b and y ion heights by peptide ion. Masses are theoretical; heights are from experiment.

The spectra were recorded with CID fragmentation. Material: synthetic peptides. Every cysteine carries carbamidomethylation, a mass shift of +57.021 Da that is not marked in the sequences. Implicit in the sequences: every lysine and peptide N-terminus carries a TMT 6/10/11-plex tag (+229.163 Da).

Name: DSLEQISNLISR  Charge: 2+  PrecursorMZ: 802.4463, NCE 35
262.151[0.070] <y2>
345.197[0.600] <b1>
375.235[0.080] <y3>
401.743[0.100] <y7(2+)>
432.229[0.340] <b2>
465.772[0.020] <y8(2+)>
488.319[0.110] <y4>
530.293[0.090] <y9(2+)>
545.313[0.480] <b3>
586.835[0.150] <y10(2+)>
602.362[0.210] <y5>
630.351[0.040] <y11(2+)>
674.356[1.000] <b4>
689.394[0.700] <y6>
915.498[0.630] <b6>
930.537[0.720] <y8>
1002.531[0.190] <b7>
1059.579[0.610] <y9>
1116.573[0.380] <b8>
1172.663[0.350] <y10>
1229.657[0.350] <b9>
1259.695[0.970] <y11>
1342.742[0.230] <b10>
1429.774[0.190] <b11>

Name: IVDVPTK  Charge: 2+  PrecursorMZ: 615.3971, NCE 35
343.254[0.200] <b1>
376.276[0.080] <y1>
442.323[0.130] <b2>
477.323[0.020] <y2>
557.350[1.000] <b3>
574.376[0.610] <y3>
656.418[0.330] <b4>
673.445[0.770] <y4>
753.471[0.010] <b5>
788.472[0.150] <y5>
854.518[0.020] <b6>
887.540[0.260] <y6>

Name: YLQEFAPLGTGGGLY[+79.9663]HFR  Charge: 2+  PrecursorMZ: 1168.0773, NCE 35
393.234[0.080] <b1>
459.246[0.040] <y3>
506.318[0.100] <b2>
544.240[0.020] <y9(2+)>
572.750[0.010] <y10(2+)>
634.376[0.150] <b3>
702.276[0.040] <y4>
713.337[0.010] <y13(2+)>
763.419[0.320] <b4>
815.360[0.020] <y5>
872.381[0.070] <y6>
910.487[0.530] <b5>
915.422[0.010] <y16(2+)>
929.403[0.110] <y7>
971.964[0.020] <y17(2+)>
981.524[1.000] <b6>
986.424[0.140] <y8>
1078.577[0.120] <b7>
1081.021[0.040] <b17(2+)>
1087.472[0.150] <y9>
1144.494[0.240] <y10>
1191.661[0.180] <b8>
1248.683[0.080] <b9>
1257.578[0.140] <y11>
1349.730[0.080] <b10>
1354.630[0.780] <y12>
1406.752[0.040] <b11>
1425.667[0.170] <y13>
1463.773[0.030] <b12>
1520.795[0.040] <b13>
1572.736[0.160] <y14>
1633.879[0.030] <b14>
1701.778[0.020] <y15>
1876.908[0.030] <b15>
1942.921[0.050] <y17>

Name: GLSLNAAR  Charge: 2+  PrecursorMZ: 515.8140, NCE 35
175.119[0.370] <y1>
246.156[0.040] <y2>
287.192[0.160] <b1>
317.193[0.060] <y3>
372.722[0.120] <y7(2+)>
400.276[0.210] <b2>
431.236[0.040] <y4>
487.308[0.310] <b3>
544.320[0.090] <y5>
600.392[0.270] <b4>
631.352[0.250] <y6>
714.435[0.590] <b5>
744.436[0.150] <y7>
785.472[0.610] <b6>
856.509[1.000] <b7>

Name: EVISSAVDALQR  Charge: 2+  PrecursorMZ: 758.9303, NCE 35
303.178[0.010] <y2>
359.213[0.280] <b1>
416.262[0.020] <y3>
430.235[0.080] <y8(2+)>
458.281[0.320] <b2>
487.299[1.000] <y4>
571.365[0.250] <b3>
602.326[0.060] <y5>
658.397[0.130] <b4>
701.394[0.050] <y6>
745.429[0.060] <b5>
772.431[0.060] <y7>
816.466[0.160] <b6>
859.463[0.120] <y8>
915.535[0.120] <b7>
946.495[0.340] <y9>
1030.562[0.960] <b8>
1059.579[0.280] <y10>
1101.599[0.140] <b9>
1158.648[0.220] <y11>
1214.683[0.080] <b10>
1342.742[0.070] <b11>

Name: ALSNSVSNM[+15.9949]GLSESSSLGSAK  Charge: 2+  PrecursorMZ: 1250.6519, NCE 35
376.276[0.250] <y1>
447.313[0.250] <y2>
591.366[0.750] <y4>
615.366[0.250] <b4>
702.398[0.500] <b5>
704.450[0.250] <y5>
791.482[0.500] <y6>
801.467[0.750] <b6>
878.514[0.500] <y7>
888.499[0.250] <b7>
965.547[1.000] <y8>
1002.542[0.500] <b8>
1094.589[0.250] <y9>
1181.621[1.000] <y10>
1206.599[0.500] <b10>
1319.683[0.500] <b11>
1351.727[0.750] <y12>
1498.762[0.250] <y13>
1535.757[0.500] <b13>
1612.805[0.250] <y14>
1699.837[0.750] <y15>
1885.937[0.250] <y17>

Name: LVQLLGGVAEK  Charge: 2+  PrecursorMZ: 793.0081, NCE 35
343.254[0.450] <b1>
376.276[0.490] <y1>
442.323[0.470] <b2>
505.318[0.300] <y2>
570.381[0.910] <b3>
576.355[0.600] <y3>
675.424[0.160] <y4>
683.465[1.000] <b4>
732.445[0.380] <y5>
796.549[0.600] <b5>
853.571[0.320] <b6>
902.551[0.850] <y7>
910.592[0.260] <b7>
1009.661[0.360] <b8>
1015.635[0.480] <y8>
1080.698[0.190] <b9>
1143.693[0.430] <y9>
1209.740[0.240] <b10>
1242.762[0.400] <y10>

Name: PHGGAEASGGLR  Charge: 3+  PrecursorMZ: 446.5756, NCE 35
173.116[0.020] <y3(2+)>
175.119[0.050] <y1>
201.627[0.030] <y4(2+)>
232.645[0.140] <b2(2+)>
245.143[0.030] <y5(2+)>
261.155[0.120] <b3(2+)>
280.661[0.020] <y6(2+)>
288.203[0.040] <y2>
289.666[0.310] <b4(2+)>
325.185[0.450] <b5(2+)>
327.223[0.030] <b1>
345.224[0.090] <y3>
380.701[0.060] <y8(2+)>
389.706[1.000] <b6(2+)>
402.246[0.330] <y4>
409.212[0.040] <y9(2+)>
425.224[0.550] <b7(2+)>
464.282[0.240] <b2>
468.740[0.100] <b8(2+)>
489.278[0.540] <y5>
497.251[0.070] <b9(2+)>
506.252[0.010] <y11(2+)>
521.303[0.080] <b3>
525.762[0.040] <b10(2+)>
560.315[0.490] <y6>
578.325[0.050] <b4>
582.304[0.040] <b11(2+)>
649.362[0.080] <b5>
689.358[0.150] <y7>
760.395[0.040] <y8>
778.405[0.030] <b6>
817.416[0.030] <y9>
849.442[0.010] <b7>
874.438[0.040] <y10>